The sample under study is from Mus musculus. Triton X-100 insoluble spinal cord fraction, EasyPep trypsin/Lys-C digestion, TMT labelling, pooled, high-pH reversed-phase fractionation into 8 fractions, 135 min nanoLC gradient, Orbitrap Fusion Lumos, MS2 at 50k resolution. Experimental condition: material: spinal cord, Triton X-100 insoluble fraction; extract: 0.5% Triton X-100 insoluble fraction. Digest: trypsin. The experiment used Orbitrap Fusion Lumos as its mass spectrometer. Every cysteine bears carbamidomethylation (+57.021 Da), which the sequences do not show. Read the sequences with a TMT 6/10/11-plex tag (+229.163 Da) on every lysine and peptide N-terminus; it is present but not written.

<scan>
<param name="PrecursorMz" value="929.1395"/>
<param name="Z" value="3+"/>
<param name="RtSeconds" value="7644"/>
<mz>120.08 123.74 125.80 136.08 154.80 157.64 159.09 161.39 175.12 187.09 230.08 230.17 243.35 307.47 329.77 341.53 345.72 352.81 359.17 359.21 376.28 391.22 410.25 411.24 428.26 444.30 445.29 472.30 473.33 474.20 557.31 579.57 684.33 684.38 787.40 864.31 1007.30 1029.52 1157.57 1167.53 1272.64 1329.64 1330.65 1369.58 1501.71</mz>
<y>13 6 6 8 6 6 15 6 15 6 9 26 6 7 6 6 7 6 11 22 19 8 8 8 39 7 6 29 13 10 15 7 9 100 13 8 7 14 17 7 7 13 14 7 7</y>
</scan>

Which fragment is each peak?
175.12	y(1) +R
428.26	y(4) +PVG
557.31	y(5) +E
787.40	y(7) +TE
1029.52	y(9) +EI
1329.64	y(12) +GGW
359.21	b(1) +E
472.30	b(2) +L
684.38	b(4) +PD
1157.57	b(8)
410.25	y(4)-H2O
411.24	y(4)-NH3
444.30	a(2)
230.08	internal ND
359.17	internal PFN
474.20	internal DPFN
120.08	Imm-F
159.09	Imm-W
230.17	whole tag
1330.65	y(12) isotope

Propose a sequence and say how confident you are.
ELPDPFNDLSVGGWEITEEPVGR
ID confidence: 0.99
Other contenders: -

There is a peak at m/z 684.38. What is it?
Ion b(4) is the peak at m/z 684.38: the first 4 residues (ELPD), charge 1+.